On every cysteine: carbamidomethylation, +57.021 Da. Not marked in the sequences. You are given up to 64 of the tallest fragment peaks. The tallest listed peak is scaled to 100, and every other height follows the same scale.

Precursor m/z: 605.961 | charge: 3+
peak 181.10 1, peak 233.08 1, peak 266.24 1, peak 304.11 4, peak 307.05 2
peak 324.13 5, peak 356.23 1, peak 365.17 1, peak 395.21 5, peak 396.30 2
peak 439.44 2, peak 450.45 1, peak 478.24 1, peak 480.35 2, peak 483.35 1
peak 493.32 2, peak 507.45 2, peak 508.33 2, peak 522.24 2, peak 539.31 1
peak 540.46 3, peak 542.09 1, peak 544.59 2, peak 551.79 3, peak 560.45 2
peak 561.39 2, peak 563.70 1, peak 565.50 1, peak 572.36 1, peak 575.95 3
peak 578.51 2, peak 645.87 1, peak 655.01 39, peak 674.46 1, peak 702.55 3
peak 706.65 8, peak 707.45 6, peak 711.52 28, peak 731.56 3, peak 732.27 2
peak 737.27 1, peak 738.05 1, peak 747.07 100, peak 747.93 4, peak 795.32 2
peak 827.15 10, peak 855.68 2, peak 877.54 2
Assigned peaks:
* 324.13 = b2+
* 395.21 = b3+
* 396.30 = b3+ isotope
* 439.44 = y8++
* 508.33 = b4+
* 540.46 = y10++
* 575.95 = y11++
* 655.01 = y13++
* 702.55 = y14-H2O++
* 711.52 = y14++
* 747.07 = y15++
* 827.15 = y16++
Ranked matches:
1. YCAITGASDGIGKEFAR | 99%
PTMs: only the fixed ones | Protein's organism: Saccharomyces cerevisiae | Order not shown by the fragments: T5-G6, S8-D9, G10-R17

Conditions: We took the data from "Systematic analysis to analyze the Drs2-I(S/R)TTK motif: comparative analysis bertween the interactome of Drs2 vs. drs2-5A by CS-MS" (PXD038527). The sample derives from Saccharomyces cerevisiae. Recorded for this sample: material: cells; treatment: DSSO crosslinking 2.5 mM; extract: GFP-Trap pull-down. Proteins were digested with trypsin. Peptides were fragmented with CID and the spectra were recorded on LTQ Orbitrap Velos. Fragments were measured at unit resolution, so match them within 0.5 m/z.